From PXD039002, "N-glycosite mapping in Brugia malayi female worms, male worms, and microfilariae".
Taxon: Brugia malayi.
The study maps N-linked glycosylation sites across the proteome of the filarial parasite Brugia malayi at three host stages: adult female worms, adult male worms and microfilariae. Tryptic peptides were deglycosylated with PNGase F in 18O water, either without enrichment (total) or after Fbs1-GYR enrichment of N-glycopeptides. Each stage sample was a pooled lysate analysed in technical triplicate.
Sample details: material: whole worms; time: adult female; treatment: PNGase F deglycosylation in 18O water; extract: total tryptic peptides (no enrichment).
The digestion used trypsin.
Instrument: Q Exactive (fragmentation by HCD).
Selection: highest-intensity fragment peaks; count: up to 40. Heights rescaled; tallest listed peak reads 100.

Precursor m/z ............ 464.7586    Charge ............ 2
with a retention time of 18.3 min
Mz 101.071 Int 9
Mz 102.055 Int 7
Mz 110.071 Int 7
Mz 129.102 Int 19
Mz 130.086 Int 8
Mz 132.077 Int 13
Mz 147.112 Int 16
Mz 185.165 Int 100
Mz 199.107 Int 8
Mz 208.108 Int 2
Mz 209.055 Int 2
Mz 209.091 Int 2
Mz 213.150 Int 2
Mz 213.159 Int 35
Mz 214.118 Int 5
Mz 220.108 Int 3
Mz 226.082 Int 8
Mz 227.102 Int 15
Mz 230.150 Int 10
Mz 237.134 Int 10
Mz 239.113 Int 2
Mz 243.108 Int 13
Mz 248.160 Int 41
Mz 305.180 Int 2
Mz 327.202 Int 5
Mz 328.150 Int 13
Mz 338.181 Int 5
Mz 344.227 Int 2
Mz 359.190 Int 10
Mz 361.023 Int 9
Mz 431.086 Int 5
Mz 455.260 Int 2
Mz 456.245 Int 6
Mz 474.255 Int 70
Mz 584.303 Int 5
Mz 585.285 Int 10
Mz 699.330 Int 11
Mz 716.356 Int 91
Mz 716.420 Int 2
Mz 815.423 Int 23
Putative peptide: IVNQPETK (prob. 99%)
Mods: none
Chemical formula: C40H69N11O14
Mass error: +0.1 ppm
Backbone bonds with an ion: 6 of 7
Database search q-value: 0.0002
Organism: Brugia malayi
Measured neutral mass: 927.503 Da
Order not fixed by the main ion series: P5-E6
Assigned peaks:
147.112: y1
248.160: y2
474.255: y4
716.356: y6
815.423: y7
213.159: b2
327.202: b3
455.260: b4
129.102: y1-H2O
130.086: y1-NH3
230.150: y2-H2O
359.190: y3-H2O
584.303: y5-H2O
585.285: y5-NH3
699.330: y6-NH3
185.165: a2
456.245: parent-NH3++
199.107: int(PE-CO)
209.091: int(PE-H2O)
214.118: int(VN)
227.102: int(PE)
243.108: int(NQ)
328.150: int(PET)
101.071: imm Q
102.055: imm E